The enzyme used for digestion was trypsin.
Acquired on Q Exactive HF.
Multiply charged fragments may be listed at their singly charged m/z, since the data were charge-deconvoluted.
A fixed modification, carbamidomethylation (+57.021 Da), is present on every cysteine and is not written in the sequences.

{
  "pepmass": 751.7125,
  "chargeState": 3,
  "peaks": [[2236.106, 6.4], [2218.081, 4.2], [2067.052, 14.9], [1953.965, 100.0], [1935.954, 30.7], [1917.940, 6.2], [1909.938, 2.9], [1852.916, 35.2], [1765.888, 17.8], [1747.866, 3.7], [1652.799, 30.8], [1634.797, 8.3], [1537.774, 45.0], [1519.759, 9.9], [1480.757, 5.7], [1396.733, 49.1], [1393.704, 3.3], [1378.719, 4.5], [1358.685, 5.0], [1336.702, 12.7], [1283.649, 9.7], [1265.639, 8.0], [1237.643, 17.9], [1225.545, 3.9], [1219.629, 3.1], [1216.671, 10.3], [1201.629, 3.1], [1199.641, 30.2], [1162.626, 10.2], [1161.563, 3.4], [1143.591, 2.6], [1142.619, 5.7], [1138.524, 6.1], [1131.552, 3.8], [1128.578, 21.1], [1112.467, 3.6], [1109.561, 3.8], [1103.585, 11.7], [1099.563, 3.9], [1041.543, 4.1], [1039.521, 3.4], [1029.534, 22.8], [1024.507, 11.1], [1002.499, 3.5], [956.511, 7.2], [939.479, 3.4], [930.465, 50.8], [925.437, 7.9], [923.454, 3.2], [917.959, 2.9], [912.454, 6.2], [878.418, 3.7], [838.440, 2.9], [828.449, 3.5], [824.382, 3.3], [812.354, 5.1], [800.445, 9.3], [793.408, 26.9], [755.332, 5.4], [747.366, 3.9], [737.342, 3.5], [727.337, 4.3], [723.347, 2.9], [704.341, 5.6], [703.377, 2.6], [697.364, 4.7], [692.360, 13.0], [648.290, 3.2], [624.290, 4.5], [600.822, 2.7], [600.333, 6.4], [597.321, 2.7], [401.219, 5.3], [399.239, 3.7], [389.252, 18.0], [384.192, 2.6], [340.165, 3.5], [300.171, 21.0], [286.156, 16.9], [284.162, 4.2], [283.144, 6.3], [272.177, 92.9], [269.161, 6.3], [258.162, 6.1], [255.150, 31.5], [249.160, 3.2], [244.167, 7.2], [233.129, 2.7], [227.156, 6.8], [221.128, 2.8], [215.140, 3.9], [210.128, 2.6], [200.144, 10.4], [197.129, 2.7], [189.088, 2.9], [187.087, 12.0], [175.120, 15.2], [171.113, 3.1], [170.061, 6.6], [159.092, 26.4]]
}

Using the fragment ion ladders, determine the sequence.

Precursor: m/z 751.7125; charge: 3+; neutral mass: 2252.116 Da.

y-ion series, C-terminus onward, starting at 19.018 (water plus a proton):
y1 175.120: +156.102 = R
y3 389.252: +214.132 = possibly L/I + T
y? 692.360: +303.108 = a gap, left open
y? 793.408: +101.048 = T
y? 930.465: +137.057 = H
y? 1029.534: +99.069 = V
y? 1142.619: +113.085 = L/I
y? 1199.641: +57.022 = G
y? 1336.702: +137.061 = H
y? 1480.757: +144.055 = possibly G + S
y? 1537.774: +57.017 = G
y? 1652.799: +115.025 = D
y? 1765.888: +113.089 = L/I
y? 1852.916: +87.028 = S
y? 1953.965: +101.049 = T
y? 2067.052: +113.087 = L/I
From the end of the y ladder to the whole peptide (MH+): 186.07 = W

The b series goes from the N-terminus, and its starting value is a proton (1.007):
b2 300.171: +299.164 = possibly L/I + W
b3 401.219: +101.048 = T

Putting the steps together: WLTSLDG[144.055]HGLVHT[303.108][214.132]R. This is not a full sequence. Each L may be isoleucine.

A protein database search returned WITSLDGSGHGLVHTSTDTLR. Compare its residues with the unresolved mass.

Gap 144.055 -> SG (144.053)
Gap 303.108 -> STD (303.107)
Gap 214.132 -> TL (214.132)
The whole peptide comes to 2252.119 Da, against 2252.116 measured.

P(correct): 99%
Fragment annotation:
159.092  Imm-W
171.113  internal-GL
175.120  y1
189.088  internal-TS
197.129  internal-IT-H2O
215.140  internal-IT
272.177  a2
300.171  b2
389.252  y3
401.219  b3
692.360  y6
697.364  y13^2
793.408  y7
912.454  y8-H2O
917.959  y18-H2O^2
930.465  y8
1029.534  y9
1142.619  y10
1199.641  y11
1336.702  y12
1480.757  y14
1519.759  y15-H2O
1537.774  y15
1634.797  y16-H2O
1652.799  y16
1747.866  y17-H2O
1765.888  y17
1852.916  y18
1935.954  y19-H2O
1953.965  y19
2067.052  y20